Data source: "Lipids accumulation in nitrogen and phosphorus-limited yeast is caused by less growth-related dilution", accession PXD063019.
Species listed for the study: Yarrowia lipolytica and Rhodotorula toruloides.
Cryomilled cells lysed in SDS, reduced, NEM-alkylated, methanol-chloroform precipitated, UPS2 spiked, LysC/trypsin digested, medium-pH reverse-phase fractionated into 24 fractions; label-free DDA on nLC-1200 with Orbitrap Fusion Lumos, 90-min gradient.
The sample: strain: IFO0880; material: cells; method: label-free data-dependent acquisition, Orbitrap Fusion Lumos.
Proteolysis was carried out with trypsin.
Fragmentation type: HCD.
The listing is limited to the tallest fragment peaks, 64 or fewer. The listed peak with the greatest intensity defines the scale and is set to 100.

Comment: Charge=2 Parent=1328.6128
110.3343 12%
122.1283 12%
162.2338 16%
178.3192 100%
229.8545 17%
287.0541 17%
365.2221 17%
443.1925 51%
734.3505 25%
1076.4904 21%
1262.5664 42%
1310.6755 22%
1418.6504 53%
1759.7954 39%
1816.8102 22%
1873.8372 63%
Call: C[Nethylmaleimide]TLVQLGGPEDGVGENEVMAEVER [90%]
PTMs: N-ethylmaleimide on C1
Chemical formula: C110H178N30O42S2
Theoretical neutral mass: 2655.2156 Da
Error: -1.7 ppm
Intensity explained: 60%
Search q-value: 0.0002
Residues the ladder does not order: C1-L3, V4-L6, P9-D11, G12-V13, G14-E15, N16-V18, M19-R24
Peak identities:
110.3343 12% [unknown]
122.1283 12% [unknown]
162.2338 16% [unknown]
178.3192 100% [unknown]
229.8545 17% [unknown]
287.0541 17% [unknown]
365.2221 17% [unknown]
443.1925 51% [b3]
734.3505 25% [y6]
1076.4904 21% [y9]
1262.5664 42% [y11]
1310.6755 22% [unknown]
1418.6504 53% [y13]
1759.7954 39% [y16]
1816.8102 22% [y17]
1873.8372 63% [y18]